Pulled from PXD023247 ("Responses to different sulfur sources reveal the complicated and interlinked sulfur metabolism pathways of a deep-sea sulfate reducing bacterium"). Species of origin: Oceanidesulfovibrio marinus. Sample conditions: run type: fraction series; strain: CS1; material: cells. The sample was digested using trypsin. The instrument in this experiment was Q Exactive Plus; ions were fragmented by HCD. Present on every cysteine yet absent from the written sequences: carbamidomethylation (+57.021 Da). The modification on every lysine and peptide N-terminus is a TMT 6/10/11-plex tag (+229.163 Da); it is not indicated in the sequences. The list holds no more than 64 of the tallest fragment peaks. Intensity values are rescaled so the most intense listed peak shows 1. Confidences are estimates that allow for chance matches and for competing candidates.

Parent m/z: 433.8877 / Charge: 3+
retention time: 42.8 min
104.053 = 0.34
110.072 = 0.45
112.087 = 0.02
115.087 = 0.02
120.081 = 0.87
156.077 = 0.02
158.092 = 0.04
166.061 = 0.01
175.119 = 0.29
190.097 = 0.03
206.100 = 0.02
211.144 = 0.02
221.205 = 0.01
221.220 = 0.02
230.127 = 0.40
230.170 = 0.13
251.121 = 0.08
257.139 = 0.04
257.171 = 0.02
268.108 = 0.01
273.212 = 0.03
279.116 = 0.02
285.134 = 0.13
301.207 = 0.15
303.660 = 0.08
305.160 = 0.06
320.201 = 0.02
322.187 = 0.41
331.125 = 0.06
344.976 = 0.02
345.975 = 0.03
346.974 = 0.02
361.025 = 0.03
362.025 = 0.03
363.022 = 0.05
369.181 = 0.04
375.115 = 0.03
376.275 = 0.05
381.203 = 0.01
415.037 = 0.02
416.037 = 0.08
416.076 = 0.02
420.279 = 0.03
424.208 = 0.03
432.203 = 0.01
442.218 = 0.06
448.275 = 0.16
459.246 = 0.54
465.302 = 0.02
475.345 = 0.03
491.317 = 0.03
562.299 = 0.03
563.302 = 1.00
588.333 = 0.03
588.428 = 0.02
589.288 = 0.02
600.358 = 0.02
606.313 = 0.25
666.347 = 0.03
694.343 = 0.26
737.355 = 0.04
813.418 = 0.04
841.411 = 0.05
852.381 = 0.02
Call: AFDMFHFR
Match probability: 0.99
Close rivals: n/a
Calculated mass: 1298.6433 Da; Precursor mass error: -1.6 ppm; Explained intensity: 88%; Cleavages seen: 7 of 7; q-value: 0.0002; Protein: Uncharacterized protein (E8L03_17040, A0ABX6NIV6); Position in protein: 2-9; Taxon: Oceanidesulfovibrio marinus; Observed mass: 1298.641 Da; Residues whose order the peaks leave open: none
Fragment assignments: 563.302 (b3) | 120.081 (imm F) | 459.246 (y3) | 110.072 (imm H) | 322.187 (y2) | 230.127 (y3^2) | 104.053 (imm M) | 175.119 (y1) | 694.343 (b4) | 606.313 (y4) | 448.275 (b2) | 301.207 (b1) | 230.170 (cleaved tag) | 285.134 (FH internal) | 303.660 (y4^2) | 251.121 (MF-CO internal) | 442.218 (y3-NH3) | 305.160 (y2-NH3) | 841.411 (b5) | 737.355 (y5) | 369.181 (y5^2) | 158.092 (y1-NH3) | 257.139 (FH-CO internal) | 813.418 (a5) | 666.347 (a4) | 273.212 (a1) | 420.279 (a2) | 852.381 (y6) | 589.288 (y4-NH3) | 279.116 (MF internal) | 112.087 (imm R-NH3) | 432.203 (FHF internal)